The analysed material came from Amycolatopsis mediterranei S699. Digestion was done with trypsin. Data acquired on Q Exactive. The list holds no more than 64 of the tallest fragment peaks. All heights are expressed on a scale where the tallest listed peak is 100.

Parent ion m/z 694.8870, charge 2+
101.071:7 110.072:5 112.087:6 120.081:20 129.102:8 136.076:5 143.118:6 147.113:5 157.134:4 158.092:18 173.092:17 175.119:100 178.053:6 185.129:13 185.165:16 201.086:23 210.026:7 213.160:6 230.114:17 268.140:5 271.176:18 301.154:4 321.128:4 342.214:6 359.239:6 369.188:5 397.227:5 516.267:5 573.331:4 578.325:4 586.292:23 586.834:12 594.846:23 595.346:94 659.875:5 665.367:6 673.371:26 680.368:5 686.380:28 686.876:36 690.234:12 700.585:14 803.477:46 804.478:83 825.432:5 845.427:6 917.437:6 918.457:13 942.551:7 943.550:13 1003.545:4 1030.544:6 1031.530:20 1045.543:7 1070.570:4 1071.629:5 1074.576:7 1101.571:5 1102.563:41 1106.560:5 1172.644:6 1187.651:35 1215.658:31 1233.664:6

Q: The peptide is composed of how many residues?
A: Its length is 12 residues.

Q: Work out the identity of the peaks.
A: [(175.119, "y(1)"), (359.239, "y(3)"), (803.477, "y(7)"), (594.846, "y(10)^2+"), (201.086, "b(2)"), (586.292, "b(5)"), (917.437, "b(8)"), (1101.571, "b(10)"), (158.092, "y(1)-NH3"), (271.176, "y(2)-NH3"), (342.214, "y(3)-NH3"), (942.551, "y(8)-NH3"), (173.092, "a(2)"), (686.380, "parent-NH3^2+"), (101.071, "imm(Q)"), (112.087, "imm(R-NH3)"), (120.081, "imm(F)"), (686.876, "parent-NH3^2+ isotope")]

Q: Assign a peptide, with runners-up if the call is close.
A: AETQRPSFIALR [99%]

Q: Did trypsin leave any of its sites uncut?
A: No.

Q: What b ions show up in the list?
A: b2, b5, b8 and b10.

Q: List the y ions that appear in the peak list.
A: y1, y3, y7 and y10.